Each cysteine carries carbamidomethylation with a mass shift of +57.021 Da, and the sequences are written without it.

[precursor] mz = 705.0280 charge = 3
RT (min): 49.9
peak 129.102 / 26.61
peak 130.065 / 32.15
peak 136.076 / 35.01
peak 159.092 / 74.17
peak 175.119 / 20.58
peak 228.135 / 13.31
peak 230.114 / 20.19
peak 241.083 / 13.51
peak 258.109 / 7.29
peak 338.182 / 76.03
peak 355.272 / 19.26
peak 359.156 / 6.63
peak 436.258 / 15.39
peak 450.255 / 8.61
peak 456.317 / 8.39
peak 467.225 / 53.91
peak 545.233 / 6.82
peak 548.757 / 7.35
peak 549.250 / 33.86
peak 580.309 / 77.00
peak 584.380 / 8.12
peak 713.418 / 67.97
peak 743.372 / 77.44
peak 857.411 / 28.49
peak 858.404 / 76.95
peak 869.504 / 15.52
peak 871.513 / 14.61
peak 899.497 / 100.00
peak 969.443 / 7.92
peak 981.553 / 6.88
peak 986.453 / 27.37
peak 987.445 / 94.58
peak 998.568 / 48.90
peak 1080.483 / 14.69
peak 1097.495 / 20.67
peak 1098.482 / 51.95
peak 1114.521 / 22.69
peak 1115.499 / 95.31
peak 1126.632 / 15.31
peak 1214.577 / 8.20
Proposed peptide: KLLTQEWVQEN[+0.9840]YLEYR (confidence 98%)
Modifications: deamidation on N11
Organism: Homo sapiens
Residues the ladder does not order: K1-L3
Peak labels: [(175.119, "y1"), (338.182, "y2"), (467.225, "y3"), (580.309, "y4"), (743.372, "y5"), (858.404, "y6"), (987.445, "y7"), (1115.499, "y8"), (1214.577, "y9"), (355.272, "b3"), (456.317, "b4"), (584.380, "b5"), (713.418, "b6"), (899.497, "b7"), (450.255, "b7^2"), (998.568, "b8"), (1126.632, "b9"), (969.443, "y7-H2O"), (1097.495, "y8-H2O"), (1098.482, "y8-NH3"), (549.250, "y8-H2O^2"), (981.553, "b8-NH3"), (228.135, "internal-VQ"), (230.114, "internal-TQ"), (258.109, "internal-QE"), (359.156, "internal-TQE"), (545.233, "internal-TQEW"), (136.076, "immonium Y"), (159.092, "immonium W")]

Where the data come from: The sample comes from Homo sapiens. For digestion, trypsin was used. Fragmentation mode: HCD.